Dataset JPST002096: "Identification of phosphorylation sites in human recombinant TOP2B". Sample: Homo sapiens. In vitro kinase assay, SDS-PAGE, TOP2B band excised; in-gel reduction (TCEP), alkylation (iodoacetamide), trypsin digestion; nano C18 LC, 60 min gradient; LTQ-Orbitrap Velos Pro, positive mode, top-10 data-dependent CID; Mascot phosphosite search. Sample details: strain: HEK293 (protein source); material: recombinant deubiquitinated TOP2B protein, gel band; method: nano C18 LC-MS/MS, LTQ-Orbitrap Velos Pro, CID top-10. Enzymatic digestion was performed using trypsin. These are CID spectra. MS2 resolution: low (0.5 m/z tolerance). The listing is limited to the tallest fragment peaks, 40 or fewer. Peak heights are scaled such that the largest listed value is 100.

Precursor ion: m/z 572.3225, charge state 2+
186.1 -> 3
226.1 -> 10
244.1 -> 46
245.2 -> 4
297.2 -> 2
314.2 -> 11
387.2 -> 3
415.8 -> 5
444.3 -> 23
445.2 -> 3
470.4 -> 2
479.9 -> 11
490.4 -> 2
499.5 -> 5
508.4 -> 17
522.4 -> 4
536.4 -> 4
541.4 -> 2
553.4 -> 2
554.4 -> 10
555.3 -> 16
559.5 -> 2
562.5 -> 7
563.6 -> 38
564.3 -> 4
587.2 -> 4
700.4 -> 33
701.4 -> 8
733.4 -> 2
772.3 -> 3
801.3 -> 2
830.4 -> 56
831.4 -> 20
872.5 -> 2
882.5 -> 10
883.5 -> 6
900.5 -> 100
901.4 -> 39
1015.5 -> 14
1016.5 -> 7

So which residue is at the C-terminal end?
Lysine, symbol K.

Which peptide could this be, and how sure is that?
{"KGKPSSDTVPK": "very strong, 99%"}

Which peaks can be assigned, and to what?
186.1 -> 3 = b2
226.1 -> 10 = y2-H2O
244.1 -> 46 = y2
245.2 -> 4 = ?
297.2 -> 2 = b3-NH3
314.2 -> 11 = b3
387.2 -> 3 = ?
415.8 -> 5 = y8^2
444.3 -> 23 = y4
445.2 -> 3 = y4 13C
470.4 -> 2 = ?
479.9 -> 11 = y9^2
490.4 -> 2 = ?
499.5 -> 5 = ?
508.4 -> 17 = y10^2
522.4 -> 4 = ?
536.4 -> 4 = ?
541.4 -> 2 = y5-H2O
553.4 -> 2 = ?
554.4 -> 10 = ?
555.3 -> 16 = ?
559.5 -> 2 = ?
562.5 -> 7 = ?
563.6 -> 38 = precursor-H2O^2
564.3 -> 4 = ?
587.2 -> 4 = ?
700.4 -> 33 = b7
701.4 -> 8 = b7 13C
733.4 -> 2 = y7
772.3 -> 3 = ?
801.3 -> 2 = b8
830.4 -> 56 = y8
831.4 -> 20 = y8 13C
872.5 -> 2 = a9
882.5 -> 10 = b9-H2O
883.5 -> 6 = ?
900.5 -> 100 = b9
901.4 -> 39 = b9 13C
1015.5 -> 14 = y10
1016.5 -> 7 = y10 13C

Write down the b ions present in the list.
b2, b3, b7, b8 and b9.